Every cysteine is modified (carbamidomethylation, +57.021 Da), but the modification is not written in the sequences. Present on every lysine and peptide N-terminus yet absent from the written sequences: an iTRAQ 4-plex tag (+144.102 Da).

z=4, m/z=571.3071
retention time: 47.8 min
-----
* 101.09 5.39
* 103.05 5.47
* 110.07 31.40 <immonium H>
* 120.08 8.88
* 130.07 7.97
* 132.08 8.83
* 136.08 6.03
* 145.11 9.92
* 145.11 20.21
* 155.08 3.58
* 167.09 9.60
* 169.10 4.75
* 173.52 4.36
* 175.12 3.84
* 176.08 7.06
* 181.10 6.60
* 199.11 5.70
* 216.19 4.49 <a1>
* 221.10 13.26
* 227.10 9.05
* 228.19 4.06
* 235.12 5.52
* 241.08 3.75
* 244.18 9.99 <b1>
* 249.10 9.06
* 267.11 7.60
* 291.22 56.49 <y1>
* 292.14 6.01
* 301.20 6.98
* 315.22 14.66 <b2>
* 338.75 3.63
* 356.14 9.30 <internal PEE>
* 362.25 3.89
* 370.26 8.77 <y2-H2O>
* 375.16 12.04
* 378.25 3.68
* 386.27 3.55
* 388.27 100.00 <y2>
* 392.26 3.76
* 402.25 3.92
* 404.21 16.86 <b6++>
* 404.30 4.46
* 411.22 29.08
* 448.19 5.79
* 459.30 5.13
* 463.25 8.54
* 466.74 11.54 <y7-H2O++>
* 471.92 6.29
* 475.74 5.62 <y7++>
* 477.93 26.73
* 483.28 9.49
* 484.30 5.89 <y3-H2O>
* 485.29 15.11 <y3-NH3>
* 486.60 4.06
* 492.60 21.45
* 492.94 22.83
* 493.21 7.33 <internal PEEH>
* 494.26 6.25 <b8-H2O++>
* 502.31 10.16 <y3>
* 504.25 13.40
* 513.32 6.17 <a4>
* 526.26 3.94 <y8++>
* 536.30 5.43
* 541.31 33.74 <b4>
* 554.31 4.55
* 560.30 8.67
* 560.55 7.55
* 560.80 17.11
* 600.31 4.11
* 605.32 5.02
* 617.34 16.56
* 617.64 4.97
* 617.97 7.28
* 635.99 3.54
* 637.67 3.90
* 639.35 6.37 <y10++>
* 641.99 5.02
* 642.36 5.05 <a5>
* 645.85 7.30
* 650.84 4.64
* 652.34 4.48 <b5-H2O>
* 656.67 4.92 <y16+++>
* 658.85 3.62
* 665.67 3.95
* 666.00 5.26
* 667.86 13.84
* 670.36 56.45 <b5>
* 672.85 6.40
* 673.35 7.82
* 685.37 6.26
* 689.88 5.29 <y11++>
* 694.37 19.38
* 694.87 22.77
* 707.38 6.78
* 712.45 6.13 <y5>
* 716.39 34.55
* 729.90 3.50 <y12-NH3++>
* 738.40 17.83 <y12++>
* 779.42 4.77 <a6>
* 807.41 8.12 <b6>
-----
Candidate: VAPEEHPTLLTEAPLNPK with a potassium ion in place of a proton (+37.956 Da); the site is not settled
Match confidence: fairly high, 90%
Neutral mass: 2281.199 Da

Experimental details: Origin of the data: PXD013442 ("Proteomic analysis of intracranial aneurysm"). This sample is of Homo sapiens origin. Experimental condition: material: brain vessel tissue; groups in itraq mix: control and three intracranial aneurysm subgroups (pooled). The digestion used trypsin. Precursors were fragmented using HCD; instrument: LTQ Orbitrap.